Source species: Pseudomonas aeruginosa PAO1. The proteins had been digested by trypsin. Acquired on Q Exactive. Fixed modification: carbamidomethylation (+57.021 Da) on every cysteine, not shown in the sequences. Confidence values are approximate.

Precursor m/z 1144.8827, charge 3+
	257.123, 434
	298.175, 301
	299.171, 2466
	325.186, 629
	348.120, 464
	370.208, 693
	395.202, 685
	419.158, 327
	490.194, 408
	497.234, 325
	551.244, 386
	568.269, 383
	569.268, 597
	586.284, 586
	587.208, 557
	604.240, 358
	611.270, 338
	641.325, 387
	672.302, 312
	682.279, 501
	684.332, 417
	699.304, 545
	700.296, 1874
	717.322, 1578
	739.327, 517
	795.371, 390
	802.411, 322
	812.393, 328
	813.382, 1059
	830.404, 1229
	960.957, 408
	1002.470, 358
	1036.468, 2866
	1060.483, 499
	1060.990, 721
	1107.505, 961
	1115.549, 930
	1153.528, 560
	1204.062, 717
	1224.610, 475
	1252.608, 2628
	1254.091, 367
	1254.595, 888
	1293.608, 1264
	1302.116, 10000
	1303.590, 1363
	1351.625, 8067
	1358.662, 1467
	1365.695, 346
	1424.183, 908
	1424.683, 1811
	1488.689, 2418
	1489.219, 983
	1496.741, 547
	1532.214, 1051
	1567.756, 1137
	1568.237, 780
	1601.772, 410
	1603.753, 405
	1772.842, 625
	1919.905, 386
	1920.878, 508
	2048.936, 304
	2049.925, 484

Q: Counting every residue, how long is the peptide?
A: 31 amino acid residues.

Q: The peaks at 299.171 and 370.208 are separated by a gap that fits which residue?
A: The residue mass of alanine (A) is 71.037, which matches the gap of 71.037.

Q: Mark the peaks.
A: 257.123 is int. NAA | 298.175 is int. PVT | 299.171 is b3+ | 348.120 is int. SEM | 370.208 is b4+ | 395.202 is y3+ | 419.158 is int. ASEM | 568.269 is b6-H2O+ | 586.284 is b6+ | 611.270 is y5+ | 684.332 is int. PVTWAE | 699.304 is b7-H2O+ | 700.296 is b7-NH3+ | 717.322 is b7+ | 739.327 is y6+ | 802.411 is a8+ | 812.393 is b8-H2O+ | 813.382 is b8-NH3+ | 830.404 is b8+ | 1036.468 is y9+ | 1060.483 is y19++ | 1060.990 is y19++ iso1 | 1107.505 is y10+ | 1153.528 is y20++ | 1204.062 is y21++ | 1254.595 is y11+ | 1293.608 is y23-NH3++ | 1302.116 is y23++ | 1351.625 is y12+ | 1358.662 is y24++ | 1424.183 is y25++ | 1424.683 is y25++ iso1 | 1488.689 is y13+ | 1532.214 is y27++ | 1567.756 is y28++ | 1601.772 is y14+ | 1772.842 is y16+ | 1919.905 is y17+ | 2048.936 is y18+ | 2049.925 is y18+ iso1

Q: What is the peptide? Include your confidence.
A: {"LNAASEMIPVTWAEFGNLHPFAPAEQSEGYR": "near certain"}